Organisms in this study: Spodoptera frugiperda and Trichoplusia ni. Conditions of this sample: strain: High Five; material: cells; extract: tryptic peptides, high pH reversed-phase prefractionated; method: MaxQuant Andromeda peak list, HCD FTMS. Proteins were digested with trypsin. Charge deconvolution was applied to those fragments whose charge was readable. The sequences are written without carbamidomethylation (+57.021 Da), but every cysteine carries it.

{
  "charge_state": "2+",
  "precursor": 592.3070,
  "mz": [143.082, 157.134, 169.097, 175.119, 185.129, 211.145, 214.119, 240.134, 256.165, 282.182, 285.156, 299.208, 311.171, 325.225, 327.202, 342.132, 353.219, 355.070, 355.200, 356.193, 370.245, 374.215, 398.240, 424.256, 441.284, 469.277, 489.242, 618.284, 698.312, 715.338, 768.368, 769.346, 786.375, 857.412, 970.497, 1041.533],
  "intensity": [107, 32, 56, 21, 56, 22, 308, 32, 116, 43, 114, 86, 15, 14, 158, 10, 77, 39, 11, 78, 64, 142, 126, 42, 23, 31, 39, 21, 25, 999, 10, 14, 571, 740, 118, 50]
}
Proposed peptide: AAALAAPEDAGAR - high, 99%
PTMs: none
Chemical formula: C49H82N16O18
Calculated mass: 1182.5993 Da
Mass error: +0.1 ppm
Share of listed intensity explained: 91%
Cleavages seen: 9 of 12
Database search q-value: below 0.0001
From protein: peptidylprolyl isomerase (LOC113494717, A0A7E5VKY5)
Neutral mass: 1182.599 Da
Stretches of unproven order: A10-A12
Annotated peaks: y1+ +R 175.119, y4+ +AGA 374.215, y5+ +D 489.242, y6+ +E 618.284, y7+ +P 715.338, y8+ +A 786.375, y9+ +A 857.412, y10+ +L 970.497, y11+ +A 1041.533, b2+ +AA 143.082, b3+ +A 214.119, b4+ +L 327.202, b5+ +A 398.240, b6+ +A 469.277, y7-NH3+ 698.312, y8-H2O+ 768.368, y8-NH3+ 769.346, a4+ 299.208, a5+ 370.245, a6+ 441.284, internal-AL-CO 157.134, internal-AP 169.097, internal-AL 185.129, internal-AAP 240.134, internal-AAL 256.165, internal-PED 342.132, internal-LAAP 353.219